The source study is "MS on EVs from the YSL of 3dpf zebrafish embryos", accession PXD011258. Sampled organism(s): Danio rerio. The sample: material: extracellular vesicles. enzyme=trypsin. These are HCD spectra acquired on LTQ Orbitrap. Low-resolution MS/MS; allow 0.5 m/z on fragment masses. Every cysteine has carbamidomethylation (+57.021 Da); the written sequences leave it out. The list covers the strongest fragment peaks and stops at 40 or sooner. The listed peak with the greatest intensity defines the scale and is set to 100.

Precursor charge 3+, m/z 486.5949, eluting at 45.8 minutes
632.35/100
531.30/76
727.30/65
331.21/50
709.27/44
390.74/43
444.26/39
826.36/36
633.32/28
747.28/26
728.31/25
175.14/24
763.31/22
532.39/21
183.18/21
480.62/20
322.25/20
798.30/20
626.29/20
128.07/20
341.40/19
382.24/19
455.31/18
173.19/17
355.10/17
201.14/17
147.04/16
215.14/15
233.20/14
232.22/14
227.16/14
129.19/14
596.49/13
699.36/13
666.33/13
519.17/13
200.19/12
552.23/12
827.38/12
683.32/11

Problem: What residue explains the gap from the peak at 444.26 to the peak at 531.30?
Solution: Subtraction gives 87.04, which matches the residue mass of serine (S) (87.03).

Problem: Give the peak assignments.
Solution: 175.14 = y1, 215.14 = y2-NH3, 232.22 = y2, 331.21 = y3, 355.10 = b7-H2O++, 444.26 = y4, 455.31 = b9-H2O++, 480.62 = precursor-H2O+++, 531.30 = y5, 532.39 = y5 isotope, 552.23 = b5-NH3, 626.29 = b6, 632.35 = y6, 633.32 = y6 isotope, 709.27 = b7-H2O, 727.30 = b7, 728.31 = b7 isotope, 826.36 = b8, 827.38 = b8 isotope

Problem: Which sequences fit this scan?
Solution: RPGEEGTVTSLVGR
Est. probability: 99%
Not ruled out: none found

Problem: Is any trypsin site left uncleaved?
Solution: None present.

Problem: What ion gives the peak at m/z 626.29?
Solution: It is b6 at m/z 626.29: the first 6 residues (RPGEEG), charge 1+.